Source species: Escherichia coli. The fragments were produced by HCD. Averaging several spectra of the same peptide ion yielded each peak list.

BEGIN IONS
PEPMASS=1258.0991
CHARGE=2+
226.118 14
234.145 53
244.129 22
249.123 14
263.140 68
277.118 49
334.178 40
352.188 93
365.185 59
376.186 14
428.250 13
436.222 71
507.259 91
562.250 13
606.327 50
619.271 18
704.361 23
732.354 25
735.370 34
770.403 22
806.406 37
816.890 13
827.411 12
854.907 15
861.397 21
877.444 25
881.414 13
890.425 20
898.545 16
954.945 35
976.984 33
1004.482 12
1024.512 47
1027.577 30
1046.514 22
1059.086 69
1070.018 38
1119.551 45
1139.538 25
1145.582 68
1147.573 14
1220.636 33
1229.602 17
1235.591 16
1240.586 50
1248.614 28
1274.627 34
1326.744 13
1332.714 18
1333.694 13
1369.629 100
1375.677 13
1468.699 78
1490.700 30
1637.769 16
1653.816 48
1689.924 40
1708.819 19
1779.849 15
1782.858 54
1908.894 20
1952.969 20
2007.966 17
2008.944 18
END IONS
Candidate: FEVGEGIEK(cm)VETDFAAEVAAMSK
Conf.: confident
Mods: carboxymethylation on K9
Bond coverage: 19 of 22
Source protein: Elongation factor Ts (tsf, P0A6P1)
Protein positions: 259-281
Stretches of unproven order: F1-E2, G4-E5, S22-K23
Fragment ions: 234.145 is y2, 249.123 is a2, 277.118 is b2, 365.185 is y3, 376.186 is b3, 436.222 is y4, 507.259 is y5, 562.250 is b5, 606.327 is y6, 619.271 is b6, 704.361 is a7, 732.354 is b7, 735.370 is y7, 806.406 is y8, 861.397 is b8, 877.444 is y9, 1024.512 is y10, 1139.538 is y11, 1240.586 is y12, 1369.629 is y13, 1468.699 is y14, 1637.769 is y15-NH3, 2008.944 is b18